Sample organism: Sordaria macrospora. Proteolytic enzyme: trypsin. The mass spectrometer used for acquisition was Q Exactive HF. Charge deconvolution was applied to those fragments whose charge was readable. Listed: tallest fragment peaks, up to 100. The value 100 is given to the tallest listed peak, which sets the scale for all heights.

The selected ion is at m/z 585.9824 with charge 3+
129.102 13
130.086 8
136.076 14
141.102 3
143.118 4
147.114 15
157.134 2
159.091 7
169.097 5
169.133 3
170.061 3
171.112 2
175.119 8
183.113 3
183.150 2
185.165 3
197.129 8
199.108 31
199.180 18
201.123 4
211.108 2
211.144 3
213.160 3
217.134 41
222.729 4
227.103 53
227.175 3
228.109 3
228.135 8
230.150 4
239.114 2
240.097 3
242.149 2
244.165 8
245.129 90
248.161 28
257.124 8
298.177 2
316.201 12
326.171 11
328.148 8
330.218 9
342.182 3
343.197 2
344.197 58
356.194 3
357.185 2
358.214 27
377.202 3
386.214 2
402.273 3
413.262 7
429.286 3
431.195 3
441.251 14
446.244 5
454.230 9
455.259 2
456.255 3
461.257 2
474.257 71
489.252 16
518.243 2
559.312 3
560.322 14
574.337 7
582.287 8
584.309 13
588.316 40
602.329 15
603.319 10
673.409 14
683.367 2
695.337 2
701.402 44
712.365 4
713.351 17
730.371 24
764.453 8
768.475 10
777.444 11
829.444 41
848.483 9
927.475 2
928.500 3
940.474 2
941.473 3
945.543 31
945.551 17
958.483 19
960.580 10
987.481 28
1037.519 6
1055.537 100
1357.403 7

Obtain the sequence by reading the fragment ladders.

The precursor appears at m/z 585.9824 with charge 3+; its neutral mass is 1754.925 Da.

In the y series, reading runs from the C-terminus and begins at water plus a proton (19.018):
y1 147.114: +128.096 = K
y2 248.161: +101.047 = T
y3 377.202: +129.041 = E
y4 474.257: +97.055 = P
y6 730.371: +256.114 = a mass that would fit Q + Q
y7 829.444: +99.073 = V
y8 958.483: +129.039 = E
y9 1055.537: +97.054 = P
Remaining mass between the last y ion and MH+: 700.40 = residues left unassigned

Reading the b ions from the N-terminus, with a proton (1.007) as the start:
b2 245.129: +244.122 = a gap (could be F + P, or L/I + M, in either order)
b3 344.197: +99.068 = V
b4 441.251: +97.054 = P
b5 588.316: +147.065 = F
b6 701.402: +113.086 = L/I

These singly charged ions give only part of the sequence: [244.122 Da]VPFLPEV[256.114 Da]PETK. L stands for leucine or isoleucine, which have the same mass.

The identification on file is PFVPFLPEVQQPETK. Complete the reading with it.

The gap of 244.122 is PF, calculated 244.121.
The gap of 256.114 is QQ, calculated 256.117.
Whole peptide: calculated 1754.924 Da, measured 1754.925.

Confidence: near certain, 99%
Fragment annotation:
m/z 129.102: y1-H2O
m/z 130.086: y1-NH3
m/z 147.114: y1
m/z 169.133: internal VP-CO
m/z 183.150: internal LP-CO
m/z 197.129: internal VP
m/z 199.108: internal PE-CO
m/z 211.144: internal LP
m/z 217.134: a2
m/z 227.103: internal PE
m/z 228.135: internal VQ
m/z 230.150: y2-H2O
m/z 245.129: b2
m/z 248.161: y2
m/z 257.124: internal QQ
m/z 316.201: a3
m/z 326.171: internal PEV
m/z 328.148: internal PET
m/z 344.197: b3
m/z 356.194: internal VQQ
m/z 358.214: internal PFL
m/z 377.202: y3
m/z 441.251: b4
m/z 454.230: internal PEVQ
m/z 474.257: y4
m/z 560.322: a5
m/z 582.287: internal PEVQQ
m/z 584.309: y5-H2O
m/z 588.316: b5
m/z 673.409: a6
m/z 701.402: b6
m/z 712.365: y6-H2O
m/z 713.351: y6-NH3
m/z 730.371: y6
m/z 829.444: y7
m/z 940.474: y8-H2O
m/z 941.473: y8-NH3
m/z 958.483: y8
m/z 1037.519: y9-H2O
m/z 1055.537: y9